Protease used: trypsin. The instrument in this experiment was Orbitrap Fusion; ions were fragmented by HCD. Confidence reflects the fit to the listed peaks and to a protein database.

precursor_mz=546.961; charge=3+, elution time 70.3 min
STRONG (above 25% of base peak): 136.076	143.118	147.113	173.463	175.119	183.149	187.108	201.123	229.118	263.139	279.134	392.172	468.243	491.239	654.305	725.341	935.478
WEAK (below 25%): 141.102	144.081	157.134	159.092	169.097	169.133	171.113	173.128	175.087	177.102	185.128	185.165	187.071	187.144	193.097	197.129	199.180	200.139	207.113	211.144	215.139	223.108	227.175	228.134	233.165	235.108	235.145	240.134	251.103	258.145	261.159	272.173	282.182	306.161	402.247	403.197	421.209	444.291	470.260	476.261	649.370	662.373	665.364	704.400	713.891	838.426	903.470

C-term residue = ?
Arginine (R).

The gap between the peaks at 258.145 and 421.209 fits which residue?
That is a gap of 163.064, so it matches tyrosine (Y) (residue mass 163.063).

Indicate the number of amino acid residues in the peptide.
It contains 15 residues.

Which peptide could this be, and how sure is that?
* AVSYIGIPLAYVGC(cam)R [99%]

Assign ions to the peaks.
* 175.119 = y1
* 392.172 = y3
* 491.239 = y4
* 654.305 = y5
* 725.341 = y6
* 838.426 = y7
* 935.478 = y8
* 468.243 = y8 2+
* 171.113 = b2
* 258.145 = b3
* 421.209 = b4
* 704.400 = b7
* 240.134 = b3-H2O
* 403.197 = b4-H2O
* 143.118 = a2
* 282.182 = int(PLA)
* 136.076 = immonium Y

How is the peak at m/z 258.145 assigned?
The signal at m/z 258.145 is annotated b3: the first 3 residues (AVS), charge 1+.

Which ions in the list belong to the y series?
y1, y3, y4, y5, y6, y7 and y8.

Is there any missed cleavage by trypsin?
There are none.

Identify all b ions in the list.
b2, b3, b4 and b7.